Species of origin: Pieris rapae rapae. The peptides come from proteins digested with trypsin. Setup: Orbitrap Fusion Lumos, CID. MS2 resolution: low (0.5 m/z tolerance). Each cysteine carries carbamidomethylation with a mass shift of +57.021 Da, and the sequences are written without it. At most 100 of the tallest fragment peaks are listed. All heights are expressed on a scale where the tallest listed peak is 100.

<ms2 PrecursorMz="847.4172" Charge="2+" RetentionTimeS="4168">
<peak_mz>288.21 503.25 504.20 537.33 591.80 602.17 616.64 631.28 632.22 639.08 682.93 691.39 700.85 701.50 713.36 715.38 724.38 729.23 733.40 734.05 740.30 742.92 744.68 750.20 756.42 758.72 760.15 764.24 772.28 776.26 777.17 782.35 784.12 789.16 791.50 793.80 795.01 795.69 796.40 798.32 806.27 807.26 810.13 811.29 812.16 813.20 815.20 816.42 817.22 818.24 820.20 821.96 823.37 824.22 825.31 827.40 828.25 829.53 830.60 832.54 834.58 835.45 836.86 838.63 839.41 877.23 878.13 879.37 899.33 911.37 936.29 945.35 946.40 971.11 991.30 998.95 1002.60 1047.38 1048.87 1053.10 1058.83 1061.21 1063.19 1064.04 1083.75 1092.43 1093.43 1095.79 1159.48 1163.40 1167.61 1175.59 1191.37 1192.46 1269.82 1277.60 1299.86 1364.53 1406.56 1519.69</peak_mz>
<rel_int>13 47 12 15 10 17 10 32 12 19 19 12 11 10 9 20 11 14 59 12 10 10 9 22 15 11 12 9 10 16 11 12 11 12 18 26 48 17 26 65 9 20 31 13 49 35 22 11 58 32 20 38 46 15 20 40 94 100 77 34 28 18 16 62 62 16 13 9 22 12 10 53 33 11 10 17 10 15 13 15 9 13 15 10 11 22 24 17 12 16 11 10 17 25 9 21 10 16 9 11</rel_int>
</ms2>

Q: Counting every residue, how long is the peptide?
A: It contains 14 residues.

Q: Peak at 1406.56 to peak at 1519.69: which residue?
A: The separation is 113.13, consistent with leucine or isoleucine (L/I) at residue mass 113.08.

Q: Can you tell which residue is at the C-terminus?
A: Residue: arginine (R).

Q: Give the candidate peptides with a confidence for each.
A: VETSNAFQWQSQLR - near certain, 99%

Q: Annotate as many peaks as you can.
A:
y13 2+: 798.32
p-H2O 2+: 838.63
y12 2+: 733.40
y6: 817.22
y7: 945.35
y4: 503.25
y7 iso1: 946.40
y5: 631.28
y6 iso1: 818.24
y8: 1092.43
y10: 1277.60
y11 2+: 682.93
b10: 1191.37
b6: 602.17
y9: 1163.40
b8: 877.23
y11: 1364.53
y2: 288.21
y5 iso1: 632.22
y4 iso1: 504.20
b13: 1519.69
b12: 1406.56

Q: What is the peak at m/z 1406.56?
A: The signal at m/z 1406.56 is annotated b12: the first 12 residues (VETSNAFQWQSQ), charge 1+.